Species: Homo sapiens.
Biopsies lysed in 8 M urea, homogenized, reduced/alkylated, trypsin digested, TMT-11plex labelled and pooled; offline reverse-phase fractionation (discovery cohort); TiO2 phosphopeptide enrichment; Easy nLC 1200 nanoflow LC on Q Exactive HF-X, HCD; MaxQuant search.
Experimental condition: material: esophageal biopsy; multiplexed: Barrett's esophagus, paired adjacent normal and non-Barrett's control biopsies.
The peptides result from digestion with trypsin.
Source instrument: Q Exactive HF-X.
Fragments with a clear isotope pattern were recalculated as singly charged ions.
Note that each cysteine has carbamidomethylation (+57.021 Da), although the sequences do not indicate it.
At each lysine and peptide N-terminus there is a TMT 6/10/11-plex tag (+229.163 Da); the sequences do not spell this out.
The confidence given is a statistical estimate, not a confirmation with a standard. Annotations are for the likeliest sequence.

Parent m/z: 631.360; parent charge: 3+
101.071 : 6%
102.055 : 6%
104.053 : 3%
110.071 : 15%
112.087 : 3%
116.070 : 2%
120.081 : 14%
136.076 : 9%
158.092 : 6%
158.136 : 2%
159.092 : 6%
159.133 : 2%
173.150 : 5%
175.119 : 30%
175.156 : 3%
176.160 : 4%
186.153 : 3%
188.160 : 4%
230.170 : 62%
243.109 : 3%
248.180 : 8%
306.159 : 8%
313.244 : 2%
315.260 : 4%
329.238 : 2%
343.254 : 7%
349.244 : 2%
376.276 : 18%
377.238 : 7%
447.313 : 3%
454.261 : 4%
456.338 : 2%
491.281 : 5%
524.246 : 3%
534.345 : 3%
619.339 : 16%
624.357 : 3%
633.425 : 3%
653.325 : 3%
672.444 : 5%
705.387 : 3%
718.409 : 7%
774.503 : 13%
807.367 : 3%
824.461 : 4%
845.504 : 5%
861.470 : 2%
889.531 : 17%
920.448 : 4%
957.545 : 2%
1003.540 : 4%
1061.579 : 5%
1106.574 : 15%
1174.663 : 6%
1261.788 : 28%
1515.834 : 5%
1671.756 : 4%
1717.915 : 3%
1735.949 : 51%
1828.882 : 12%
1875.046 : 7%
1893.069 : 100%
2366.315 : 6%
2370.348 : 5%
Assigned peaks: 175.119 (y_1); 774.503 (y_4); 889.531 (y_5); 1061.579 (y_7); 1174.663 (y_8); 1515.834 (y_11); 377.238 (b_1); 491.281 (b_2); 619.339 (b_3); 718.409 (b_4); 1003.540 (b_7); 158.092 (y_1-NH3); 349.244 (a_1); 101.071 (Q immonium); 102.055 (E immonium); 112.087 (R-NH3 immonium); 120.081 (F immonium); 230.170 (cleaved tag)
Assignment: FNQVLGDDEKLR
Confidence: near certain, 99%
Modified residues: only the fixed ones | Molecular formula: C78[13C]8H140N20[15N]2O25 | Monoisotopic mass: 1891.0569 Da | Bond coverage: 8 of 11 | From protein: Sister chromatid cohesion protein PDS5 homolog A (PDS5A, Q29RF7) | Position in protein: 559-570 | Species: Homo sapiens | Precursor neutral mass: 1891.058 Da | Stretches of unproven order: G6-D7, E9-L11